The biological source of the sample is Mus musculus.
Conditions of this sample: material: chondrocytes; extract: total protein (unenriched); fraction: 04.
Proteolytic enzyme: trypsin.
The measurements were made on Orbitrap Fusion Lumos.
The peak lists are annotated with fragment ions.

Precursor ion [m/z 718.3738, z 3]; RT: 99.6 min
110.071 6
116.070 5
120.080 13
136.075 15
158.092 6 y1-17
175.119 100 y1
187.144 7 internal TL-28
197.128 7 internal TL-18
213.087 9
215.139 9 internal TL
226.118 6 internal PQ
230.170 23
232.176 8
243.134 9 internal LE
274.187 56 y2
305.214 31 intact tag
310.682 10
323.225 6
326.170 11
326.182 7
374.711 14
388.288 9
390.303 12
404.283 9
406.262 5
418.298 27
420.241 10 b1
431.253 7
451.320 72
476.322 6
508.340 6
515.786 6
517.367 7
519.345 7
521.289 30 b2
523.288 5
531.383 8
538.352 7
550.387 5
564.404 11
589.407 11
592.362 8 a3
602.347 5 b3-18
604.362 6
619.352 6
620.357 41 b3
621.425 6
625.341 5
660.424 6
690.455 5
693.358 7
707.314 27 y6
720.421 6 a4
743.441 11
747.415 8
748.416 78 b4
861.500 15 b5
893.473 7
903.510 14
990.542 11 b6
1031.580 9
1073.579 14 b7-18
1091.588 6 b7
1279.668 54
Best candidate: (+304.21)-DTVQLETLELPQGC(+47.98)VR
Certainty: fairly high, 85%
Calculated mass: 2152.1006 Da
Mass error: -0.5 ppm
Intensity explained: 50%
Backbone bonds with an ion: 10 of 15
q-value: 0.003
Protein match: Peptidyl-prolyl cis-trans isomerase FKBP10 (Fkbp10, Q61576)
Taxon: Mus musculus
Order not fixed by the main ion series: L8-L10, P11-C14